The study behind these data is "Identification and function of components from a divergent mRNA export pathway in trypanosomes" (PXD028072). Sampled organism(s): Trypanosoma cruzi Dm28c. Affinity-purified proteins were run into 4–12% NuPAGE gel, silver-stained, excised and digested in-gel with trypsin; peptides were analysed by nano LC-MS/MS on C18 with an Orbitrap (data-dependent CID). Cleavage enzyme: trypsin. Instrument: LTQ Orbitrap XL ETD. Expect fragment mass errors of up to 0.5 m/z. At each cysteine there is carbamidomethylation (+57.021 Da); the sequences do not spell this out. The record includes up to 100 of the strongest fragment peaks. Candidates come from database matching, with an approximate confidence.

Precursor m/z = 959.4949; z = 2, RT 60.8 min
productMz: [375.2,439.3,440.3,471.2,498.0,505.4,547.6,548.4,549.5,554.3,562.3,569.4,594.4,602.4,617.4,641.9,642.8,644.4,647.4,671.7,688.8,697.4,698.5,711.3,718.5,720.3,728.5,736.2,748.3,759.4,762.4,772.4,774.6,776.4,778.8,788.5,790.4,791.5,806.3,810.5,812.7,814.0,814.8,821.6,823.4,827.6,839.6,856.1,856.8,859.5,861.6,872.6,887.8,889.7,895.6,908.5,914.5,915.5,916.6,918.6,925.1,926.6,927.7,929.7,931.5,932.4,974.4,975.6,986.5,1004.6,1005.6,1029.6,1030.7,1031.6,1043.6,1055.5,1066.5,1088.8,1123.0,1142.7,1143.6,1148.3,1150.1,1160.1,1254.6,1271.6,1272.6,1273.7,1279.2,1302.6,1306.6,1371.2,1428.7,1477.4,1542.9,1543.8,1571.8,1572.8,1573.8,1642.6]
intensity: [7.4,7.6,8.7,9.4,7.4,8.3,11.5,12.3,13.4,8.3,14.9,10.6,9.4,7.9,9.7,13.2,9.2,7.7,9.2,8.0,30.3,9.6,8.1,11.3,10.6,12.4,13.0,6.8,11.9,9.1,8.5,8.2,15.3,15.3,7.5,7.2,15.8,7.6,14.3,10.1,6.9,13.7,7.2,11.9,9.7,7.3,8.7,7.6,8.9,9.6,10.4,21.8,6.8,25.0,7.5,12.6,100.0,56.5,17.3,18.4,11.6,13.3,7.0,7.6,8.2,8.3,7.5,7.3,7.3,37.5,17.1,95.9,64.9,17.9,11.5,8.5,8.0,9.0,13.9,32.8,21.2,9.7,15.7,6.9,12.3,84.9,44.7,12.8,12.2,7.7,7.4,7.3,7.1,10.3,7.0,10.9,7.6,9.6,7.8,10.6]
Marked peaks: y6 (617.4), y7 (688.8), y9 (914.5), y10 (1029.6), y11 (1142.7), y12 (1271.6), y15 (1542.9), y16 2+ (821.6), b5 (548.4), b6 (647.4), b7 (776.4), b8 (889.7), b9 (1004.6), b15 (1571.8), y12-NH3 (1254.6), b9-H2O (986.5), a7 (748.3), a8 (861.6), y9 isotope (915.5), b9 isotope (1005.6), y10 isotope (1030.7), y11 isotope (1143.6), y12 isotope (1272.6)
Leading candidate: YIVDGVEIDPEANGVLSK
Certainty: 99%
Modified residues: none; Mass error: +1.1 ppm; Matched intensity: 48%; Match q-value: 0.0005; Taxon: Trypanosoma cruzi